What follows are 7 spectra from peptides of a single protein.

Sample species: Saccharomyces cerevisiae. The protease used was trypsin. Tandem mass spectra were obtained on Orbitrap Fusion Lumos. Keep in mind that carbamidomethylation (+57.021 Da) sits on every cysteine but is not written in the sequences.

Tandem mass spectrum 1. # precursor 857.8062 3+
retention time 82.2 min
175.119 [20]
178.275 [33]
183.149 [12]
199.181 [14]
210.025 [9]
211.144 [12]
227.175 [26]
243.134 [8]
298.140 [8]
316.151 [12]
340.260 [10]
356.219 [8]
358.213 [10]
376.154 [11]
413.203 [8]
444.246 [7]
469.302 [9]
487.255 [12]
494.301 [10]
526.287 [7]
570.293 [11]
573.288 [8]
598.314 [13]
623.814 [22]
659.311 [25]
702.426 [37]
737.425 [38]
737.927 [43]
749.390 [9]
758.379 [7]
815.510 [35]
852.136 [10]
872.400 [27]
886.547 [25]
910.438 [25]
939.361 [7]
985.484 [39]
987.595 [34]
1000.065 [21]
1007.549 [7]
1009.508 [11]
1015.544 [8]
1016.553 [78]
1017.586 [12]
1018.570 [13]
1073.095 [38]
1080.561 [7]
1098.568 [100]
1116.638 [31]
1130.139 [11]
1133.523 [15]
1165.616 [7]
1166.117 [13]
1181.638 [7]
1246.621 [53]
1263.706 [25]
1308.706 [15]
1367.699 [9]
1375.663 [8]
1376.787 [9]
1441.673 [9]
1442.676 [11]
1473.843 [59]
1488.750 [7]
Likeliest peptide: KLSDEPSDIIPLFETAITQVAKR (very high)
Peak identities:
175.119 [20] y(1)
178.275 [33] ?
183.149 [12] int IP-CO
199.181 [14] int II-CO
210.025 [9] ?
211.144 [12] int IP
227.175 [26] int II
243.134 [8] ?
298.140 [8] int LSD-H2O
316.151 [12] int LSD
340.260 [10] ?
356.219 [8] ?
358.213 [10] int PLF
376.154 [11] ?
413.203 [8] int PSDI
444.246 [7] b(4)
469.302 [9] ?
487.255 [12] int PLFE
494.301 [10] y(9)^2
526.287 [7] int PSDII
570.293 [11] ?
573.288 [8] b(5)
598.314 [13] b(11)^2
623.814 [22] ?
659.311 [25] ?
702.426 [37] y(6)
737.425 [38] y(13)^2
737.927 [43] y(13)^2 13C
749.390 [9] ?
758.379 [7] ?
815.510 [35] y(7)
852.136 [10] precursor-NH3^3
872.400 [27] b(8)
886.547 [25] y(8)
910.438 [25] ?
939.361 [7] ?
985.484 [39] b(9)
987.595 [34] y(9)
1000.065 [21] y(18)^2
1007.549 [7] ?
1009.508 [11] ?
1015.544 [8] ?
1016.553 [78] ?
1017.586 [12] ?
1018.570 [13] ?
1073.095 [38] ?
1080.561 [7] b(10)-H2O
1098.568 [100] b(10)
1116.638 [31] y(10)
1130.139 [11] ?
1133.523 [15] ?
1165.616 [7] y(21)^2
1166.117 [13] y(21)^2 13C
1181.638 [7] ?
1246.621 [53] ?
1263.706 [25] y(11)
1308.706 [15] b(12)
1367.699 [9] ?
1375.663 [8] ?
1376.787 [9] y(12)
1441.673 [9] ?
1442.676 [11] ?
1473.843 [59] y(13)
1488.750 [7] ?

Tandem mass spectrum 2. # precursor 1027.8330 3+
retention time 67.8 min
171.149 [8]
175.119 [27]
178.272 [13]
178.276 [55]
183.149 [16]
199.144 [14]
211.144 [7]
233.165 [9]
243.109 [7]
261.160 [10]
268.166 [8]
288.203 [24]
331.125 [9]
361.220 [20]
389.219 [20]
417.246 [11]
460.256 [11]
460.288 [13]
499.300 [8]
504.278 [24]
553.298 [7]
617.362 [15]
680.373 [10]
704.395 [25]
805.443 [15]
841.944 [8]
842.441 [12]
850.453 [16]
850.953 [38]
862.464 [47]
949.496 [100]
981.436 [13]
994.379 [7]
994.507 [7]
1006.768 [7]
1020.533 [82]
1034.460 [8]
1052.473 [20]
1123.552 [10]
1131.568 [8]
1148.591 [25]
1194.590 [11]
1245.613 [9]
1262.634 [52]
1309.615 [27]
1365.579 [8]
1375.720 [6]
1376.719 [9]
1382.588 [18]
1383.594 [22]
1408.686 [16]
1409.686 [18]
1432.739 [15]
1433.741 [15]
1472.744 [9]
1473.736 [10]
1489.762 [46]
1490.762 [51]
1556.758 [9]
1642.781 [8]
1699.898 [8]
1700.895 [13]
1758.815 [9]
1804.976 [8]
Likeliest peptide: LFQASTM[Oxidation]DAASQDPIGGLNQASGTSLSEIR (very high)
Peak identities:
171.149 [8] ?
175.119 [27] y(1)
178.272 [13] ?
178.276 [55] ?
183.149 [16] int PI-CO
199.144 [14] ?
211.144 [7] int PI
233.165 [9] a(2)
243.109 [7] int NQ
261.160 [10] b(2)
268.166 [8] int PIG
288.203 [24] y(2)
331.125 [9] int SQD
361.220 [20] a(3)
389.219 [20] b(3)
417.246 [11] y(3)
460.256 [11] b(4)
460.288 [13] ?
499.300 [8] ?
504.278 [24] y(4)
553.298 [7] ?
617.362 [15] y(5)
680.373 [10] ?
704.395 [25] y(6)
805.443 [15] y(7)
841.944 [8] y(17)-NH3^2
842.441 [12] y(17)-NH3^2 13C
850.453 [16] y(17)^2
850.953 [38] ?
862.464 [47] y(8)
949.496 [100] y(9)
981.436 [13] b(9)
994.379 [7] ?
994.507 [7] ?
1006.768 [7] ?
1020.533 [82] y(10)
1034.460 [8] b(10)-H2O
1052.473 [20] b(10)
1123.552 [10] ?
1131.568 [8] y(11)-NH3
1148.591 [25] y(11)
1194.590 [11] ?
1245.613 [9] y(12)-NH3
1262.634 [52] y(12)
1309.615 [27] ?
1365.579 [8] ?
1375.720 [6] y(13)
1376.719 [9] y(13) 13C
1382.588 [18] b(13)
1383.594 [22] b(13) 13C
1408.686 [16] ?
1409.686 [18] ?
1432.739 [15] y(14)
1433.741 [15] y(14) 13C
1472.744 [9] y(15)-NH3
1473.736 [10] y(15)-NH3 13C
1489.762 [46] y(15)
1490.762 [51] y(15) 13C
1556.758 [9] ?
1642.781 [8] b(17)-CH4SO
1699.898 [8] y(17)
1700.895 [13] y(17) 13C
1758.815 [9] ?
1804.976 [8] ?

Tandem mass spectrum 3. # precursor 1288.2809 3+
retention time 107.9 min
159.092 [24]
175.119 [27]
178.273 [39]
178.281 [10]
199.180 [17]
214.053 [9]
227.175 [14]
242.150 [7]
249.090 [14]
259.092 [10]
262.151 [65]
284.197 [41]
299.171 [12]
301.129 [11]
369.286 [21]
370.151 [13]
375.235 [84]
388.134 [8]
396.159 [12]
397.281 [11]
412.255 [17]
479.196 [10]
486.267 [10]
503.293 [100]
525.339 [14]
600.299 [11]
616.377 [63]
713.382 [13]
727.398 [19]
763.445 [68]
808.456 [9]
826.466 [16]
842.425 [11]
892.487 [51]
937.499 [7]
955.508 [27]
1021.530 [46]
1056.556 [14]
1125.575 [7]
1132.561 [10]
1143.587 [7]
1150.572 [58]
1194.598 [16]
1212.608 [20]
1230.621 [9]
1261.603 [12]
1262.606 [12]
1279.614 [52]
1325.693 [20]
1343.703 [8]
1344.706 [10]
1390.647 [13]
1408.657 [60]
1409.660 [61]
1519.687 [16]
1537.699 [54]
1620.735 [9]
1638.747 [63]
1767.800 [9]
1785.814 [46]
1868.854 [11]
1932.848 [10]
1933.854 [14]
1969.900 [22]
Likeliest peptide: ILGIQSDVETSSIWNSVTM[Oxidation]FTEEEEEEFLQLSR (very high)
Peak identities:
159.092 [24] Imm-W
175.119 [27] y(1)
178.273 [39] ?
178.281 [10] ?
199.180 [17] a(2)
214.053 [9] ?
227.175 [14] b(2)
242.150 [7] int IQ
249.090 [14] int TM[Oxidation]
259.092 [10] int EE
262.151 [65] y(2)
284.197 [41] b(3)
299.171 [12] int GIQ
301.129 [11] int WN
369.286 [21] a(4)
370.151 [13] ?
375.235 [84] y(3)
388.134 [8] int EEE
396.159 [12] int TM[Oxidation]F
397.281 [11] b(4)
412.255 [17] int LGIQ
479.196 [10] ?
486.267 [10] y(4)-NH3
503.293 [100] y(4)
525.339 [14] b(5)
600.299 [11] ?
616.377 [63] y(5)
713.382 [13] ?
727.398 [19] b(7)
763.445 [68] y(6)
808.456 [9] b(8)-H2O
826.466 [16] b(8)
842.425 [11] ?
892.487 [51] y(7)
937.499 [7] b(9)-H2O
955.508 [27] b(9)
1021.530 [46] y(8)
1056.556 [14] b(10)
1125.575 [7] b(11)-H2O
1132.561 [10] y(9)-H2O
1143.587 [7] b(11)
1150.572 [58] y(9)
1194.598 [16] ?
1212.608 [20] b(12)-H2O
1230.621 [9] b(12)
1261.603 [12] y(10)-H2O
1262.606 [12] y(10)-H2O 13C
1279.614 [52] y(10)
1325.693 [20] b(13)-H2O
1343.703 [8] b(13)
1344.706 [10] b(13) 13C
1390.647 [13] y(11)-H2O
1408.657 [60] y(11)
1409.660 [61] y(11) 13C
1519.687 [16] y(12)-H2O
1537.699 [54] y(12)
1620.735 [9] y(13)-H2O
1638.747 [63] y(13)
1767.800 [9] y(14)-H2O
1785.814 [46] y(14)
1868.854 [11] y(15)-CH4SO
1932.848 [10] y(15)
1933.854 [14] y(15) 13C
1969.900 [22] y(16)-CH4SO

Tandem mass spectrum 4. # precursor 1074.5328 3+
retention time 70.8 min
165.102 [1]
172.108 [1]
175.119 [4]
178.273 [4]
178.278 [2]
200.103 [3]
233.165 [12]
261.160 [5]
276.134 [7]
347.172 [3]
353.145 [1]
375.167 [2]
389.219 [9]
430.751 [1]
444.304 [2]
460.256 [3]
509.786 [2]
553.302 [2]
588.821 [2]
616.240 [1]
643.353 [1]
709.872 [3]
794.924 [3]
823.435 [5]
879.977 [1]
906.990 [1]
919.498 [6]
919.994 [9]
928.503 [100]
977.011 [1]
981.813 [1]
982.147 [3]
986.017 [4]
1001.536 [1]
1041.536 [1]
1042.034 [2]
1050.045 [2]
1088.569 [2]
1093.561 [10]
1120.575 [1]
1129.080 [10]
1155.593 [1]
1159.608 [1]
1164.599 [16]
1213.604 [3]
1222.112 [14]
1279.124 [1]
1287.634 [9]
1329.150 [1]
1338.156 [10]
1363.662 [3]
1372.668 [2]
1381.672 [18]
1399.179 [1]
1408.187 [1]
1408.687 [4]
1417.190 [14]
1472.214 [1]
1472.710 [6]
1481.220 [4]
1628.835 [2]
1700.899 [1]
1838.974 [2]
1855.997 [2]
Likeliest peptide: LFQASTMDAASQDPIGGLNQASGTSLSEIRR (very high)
Peak identities:
165.102 [1] ?
172.108 [1] int QA-CO
175.119 [4] y(1)
178.273 [4] ?
178.278 [2] ?
200.103 [3] int QA
233.165 [12] a(2)
261.160 [5] b(2)
276.134 [7] int FQ
347.172 [3] int FQA
353.145 [1] ?
375.167 [2] ?
389.219 [9] b(3)
430.751 [1] y(7)^2
444.304 [2] y(3)
460.256 [3] b(4)
509.786 [2] y(9)^2
553.302 [2] y(10)^2
588.821 [2] y(11)^2
616.240 [1] ?
643.353 [1] y(5)-NH3
709.872 [3] y(13)^2
794.924 [3] y(15)^2
823.435 [5] y(16)^2
879.977 [1] y(17)^2
906.990 [1] ?
919.498 [6] y(18)-H2O^2
919.994 [9] y(18)-NH3^2
928.503 [100] y(18)^2
977.011 [1] y(19)-H2O^2
981.813 [1] ?
982.147 [3] ?
986.017 [4] y(19)^2
1001.536 [1] y(9)-NH3
1041.536 [1] y(20)-NH3^2
1042.034 [2] y(20)-NH3^2 13C
1050.045 [2] y(20)^2
1088.569 [2] y(10)-NH3
1093.561 [10] y(21)^2
1120.575 [1] y(22)-NH3^2
1129.080 [10] y(22)^2
1155.593 [1] y(23)-H2O^2
1159.608 [1] y(11)-NH3
1164.599 [16] y(23)^2
1213.604 [3] y(24)-NH3^2
1222.112 [14] y(24)^2
1279.124 [1] y(25)-NH3^2
1287.634 [9] y(25)^2
1329.150 [1] y(26)-H2O^2
1338.156 [10] y(26)^2
1363.662 [3] ?
1372.668 [2] y(27)-H2O^2
1381.672 [18] y(27)^2
1399.179 [1] ?
1408.187 [1] y(28)-H2O^2
1408.687 [4] y(28)-NH3^2
1417.190 [14] y(28)^2
1472.214 [1] y(29)-H2O^2
1472.710 [6] y(29)-NH3^2
1481.220 [4] y(29)^2
1628.835 [2] y(16)-NH3
1700.899 [1] ?
1838.974 [2] y(18)-NH3
1855.997 [2] y(18)

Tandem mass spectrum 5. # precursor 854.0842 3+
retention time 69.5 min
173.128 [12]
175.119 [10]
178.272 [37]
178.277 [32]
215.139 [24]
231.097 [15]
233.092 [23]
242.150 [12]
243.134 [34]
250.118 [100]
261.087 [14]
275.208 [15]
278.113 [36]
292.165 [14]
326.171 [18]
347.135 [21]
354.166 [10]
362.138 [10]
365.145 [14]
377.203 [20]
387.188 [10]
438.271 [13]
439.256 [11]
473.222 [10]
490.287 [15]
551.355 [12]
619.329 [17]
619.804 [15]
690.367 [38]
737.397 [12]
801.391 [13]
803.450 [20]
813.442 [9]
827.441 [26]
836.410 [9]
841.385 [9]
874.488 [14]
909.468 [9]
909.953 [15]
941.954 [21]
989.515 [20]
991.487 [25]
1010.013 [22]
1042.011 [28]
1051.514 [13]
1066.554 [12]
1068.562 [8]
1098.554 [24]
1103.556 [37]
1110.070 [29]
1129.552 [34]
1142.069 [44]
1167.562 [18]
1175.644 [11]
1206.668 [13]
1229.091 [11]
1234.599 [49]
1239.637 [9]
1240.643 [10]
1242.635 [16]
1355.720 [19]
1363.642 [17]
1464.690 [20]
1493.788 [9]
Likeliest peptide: NYSLTVNM[Oxidation]EHLIGYNEDIYKK (very high)
Peak identities:
173.128 [12] ?
175.119 [10] ?
178.272 [37] ?
178.277 [32] ?
215.139 [24] ?
231.097 [15] ?
233.092 [23] ?
242.150 [12] ?
243.134 [34] ?
250.118 [100] a(2)
261.087 [14] b(2)-NH3
275.208 [15] y(2)
278.113 [36] b(2)
292.165 [14] ?
326.171 [18] ?
347.135 [21] b(3)-H2O
354.166 [10] ?
362.138 [10] ?
365.145 [14] b(3)
377.203 [20] ?
387.188 [10] ?
438.271 [13] y(3)
439.256 [11] ?
473.222 [10] ?
490.287 [15] ?
551.355 [12] y(4)
619.329 [17] ?
619.804 [15] ?
690.367 [38] ?
737.397 [12] ?
801.391 [13] ?
803.450 [20] ?
813.442 [9] ?
827.441 [26] ?
836.410 [9] ?
841.385 [9] ?
874.488 [14] ?
909.468 [9] y(7)
909.953 [15] y(15)-CH4SO^2
941.954 [21] y(15)^2
989.515 [20] ?
991.487 [25] y(16)^2
1010.013 [22] y(17)-CH4SO^2
1042.011 [28] y(17)^2
1051.514 [13] ?
1066.554 [12] y(18)-CH4SO^2
1068.562 [8] ?
1098.554 [24] y(18)^2
1103.556 [37] ?
1110.070 [29] y(19)-CH4SO^2
1129.552 [34] y(9)
1142.069 [44] y(19)^2
1167.562 [18] ?
1175.644 [11] ?
1206.668 [13] ?
1229.091 [11] ?
1234.599 [49] ?
1239.637 [9] ?
1240.643 [10] ?
1242.635 [16] y(10)
1355.720 [19] y(11)
1363.642 [17] ?
1464.690 [20] ?
1493.788 [9] ?

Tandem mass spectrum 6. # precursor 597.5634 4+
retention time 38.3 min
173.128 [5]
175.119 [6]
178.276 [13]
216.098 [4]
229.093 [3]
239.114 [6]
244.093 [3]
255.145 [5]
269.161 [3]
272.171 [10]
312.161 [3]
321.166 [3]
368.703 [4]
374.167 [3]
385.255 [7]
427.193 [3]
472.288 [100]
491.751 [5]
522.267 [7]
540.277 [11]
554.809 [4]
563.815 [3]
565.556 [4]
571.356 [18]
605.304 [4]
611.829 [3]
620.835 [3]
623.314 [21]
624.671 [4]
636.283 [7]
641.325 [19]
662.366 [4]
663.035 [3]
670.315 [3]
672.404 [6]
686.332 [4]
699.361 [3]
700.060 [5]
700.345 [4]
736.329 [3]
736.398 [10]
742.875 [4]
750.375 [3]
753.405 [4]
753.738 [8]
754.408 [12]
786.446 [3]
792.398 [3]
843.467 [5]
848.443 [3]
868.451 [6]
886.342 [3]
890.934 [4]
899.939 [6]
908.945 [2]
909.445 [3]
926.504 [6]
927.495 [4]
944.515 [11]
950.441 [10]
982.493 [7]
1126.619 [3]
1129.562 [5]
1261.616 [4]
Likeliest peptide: HTTSITINNFNSITGNTVSLPR (very high)
Peak identities:
173.128 [5] ?
175.119 [6] y(1)
178.276 [13] ?
216.098 [4] int NT
229.093 [3] int NN
239.114 [6] b(2)
244.093 [3] ?
255.145 [5] y(2)-NH3
269.161 [3] ?
272.171 [10] y(2)
312.161 [3] ?
321.166 [3] b(6)^2
368.703 [4] b(7)-H2O^2
374.167 [3] int TGNT
385.255 [7] y(3)
427.193 [3] b(4)
472.288 [100] y(4)
491.751 [5] b(9)^2
522.267 [7] b(5)-H2O
540.277 [11] b(5)
554.809 [4] ?
563.815 [3] y(11)-H2O^2
565.556 [4] ?
571.356 [18] y(5)
605.304 [4] ?
611.829 [3] ?
620.835 [3] y(12)-H2O^2
623.314 [21] b(6)-H2O
624.671 [4] ?
636.283 [7] ?
641.325 [19] b(6)
662.366 [4] ?
663.035 [3] ?
670.315 [3] ?
672.404 [6] y(6)
686.332 [4] ?
699.361 [3] ?
700.060 [5] ?
700.345 [4] ?
736.329 [3] ?
736.398 [10] b(7)-H2O
742.875 [4] ?
750.375 [3] ?
753.405 [4] ?
753.738 [8] ?
754.408 [12] b(7)
786.446 [3] y(7)
792.398 [3] b(15)-H2O^2
843.467 [5] y(8)
848.443 [3] ?
868.451 [6] b(8)
886.342 [3] ?
890.934 [4] ?
899.939 [6] b(17)-H2O^2
908.945 [2] b(17)^2
909.445 [3] b(17)^2 13C
926.504 [6] y(9)-H2O
927.495 [4] y(9)-NH3
944.515 [11] y(9)
950.441 [10] ?
982.493 [7] b(9)
1126.619 [3] y(11)-H2O
1129.562 [5] b(10)
1261.616 [4] ?

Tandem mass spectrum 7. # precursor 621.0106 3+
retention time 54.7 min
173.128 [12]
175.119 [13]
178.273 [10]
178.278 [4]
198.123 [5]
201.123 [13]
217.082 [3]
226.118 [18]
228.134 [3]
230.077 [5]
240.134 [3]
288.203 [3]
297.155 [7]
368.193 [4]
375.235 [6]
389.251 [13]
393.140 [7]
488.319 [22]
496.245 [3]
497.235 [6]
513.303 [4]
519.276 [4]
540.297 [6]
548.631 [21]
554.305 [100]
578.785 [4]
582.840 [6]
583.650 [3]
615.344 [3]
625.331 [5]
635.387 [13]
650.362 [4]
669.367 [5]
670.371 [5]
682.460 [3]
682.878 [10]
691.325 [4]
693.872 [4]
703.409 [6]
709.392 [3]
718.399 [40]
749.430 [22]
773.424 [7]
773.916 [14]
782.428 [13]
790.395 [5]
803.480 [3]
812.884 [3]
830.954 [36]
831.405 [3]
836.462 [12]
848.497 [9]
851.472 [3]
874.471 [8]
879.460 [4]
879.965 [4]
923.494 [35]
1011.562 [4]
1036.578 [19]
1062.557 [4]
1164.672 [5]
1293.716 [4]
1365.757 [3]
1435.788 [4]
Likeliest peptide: LSPQAAEKLSSNFVTIR (very high)
Peak identities:
173.128 [12] a(2)
175.119 [13] y(1)
178.273 [10] ?
178.278 [4] ?
198.123 [5] int PQ-CO
201.123 [13] b(2)
217.082 [3] ?
226.118 [18] int PQ
228.134 [3] ?
230.077 [5] ?
240.134 [3] ?
288.203 [3] y(2)
297.155 [7] int PQA
368.193 [4] int PQAA
375.235 [6] ?
389.251 [13] y(3)
393.140 [7] ?
488.319 [22] y(4)
496.245 [3] ?
497.235 [6] int PQAAE
513.303 [4] ?
519.276 [4] ?
540.297 [6] ?
548.631 [21] ?
554.305 [100] y(15)^3
578.785 [4] ?
582.840 [6] y(10)^2
583.650 [3] ?
615.344 [3] ?
625.331 [5] int PQAAEK
635.387 [13] y(5)
650.362 [4] ?
669.367 [5] ?
670.371 [5] ?
682.460 [3] ?
682.878 [10] y(12)^2
691.325 [4] ?
693.872 [4] ?
703.409 [6] ?
709.392 [3] y(13)-H2O^2
718.399 [40] y(13)^2
749.430 [22] y(6)
773.424 [7] y(14)-H2O^2
773.916 [14] y(14)-NH3^2
782.428 [13] y(14)^2
790.395 [5] ?
803.480 [3] ?
812.884 [3] ?
830.954 [36] y(15)^2
831.405 [3] ?
836.462 [12] y(7)
848.497 [9] ?
851.472 [3] ?
874.471 [8] y(16)^2
879.460 [4] ?
879.965 [4] ?
923.494 [35] y(8)
1011.562 [4] ?
1036.578 [19] y(9)
1062.557 [4] ?
1164.672 [5] y(10)
1293.716 [4] y(11)
1365.757 [3] ?
1435.788 [4] y(13)

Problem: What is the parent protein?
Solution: Minichromosome maintenance protein 5 (MCM5, P29496).

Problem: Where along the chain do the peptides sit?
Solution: NYSLTVNMEHLIGYNEDIYKK (58-78), KLSDEPSDIIPLFETAITQVAKR (78-100), HTTSITINNFNSITGNTVSLPR (188-209), ILGIQSDVETSSIWNSVTMFTEEEEEEFLQLSR (330-362), LSPQAAEKLSSNFVTIR (614-630), LFQASTMDAASQDPIGGLNQASGTSLSEIR (683-712), LFQASTMDAASQDPIGGLNQASGTSLSEIRR (683-713).

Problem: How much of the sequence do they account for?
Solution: The protein has 775 residues and they cover 146 of them (19%).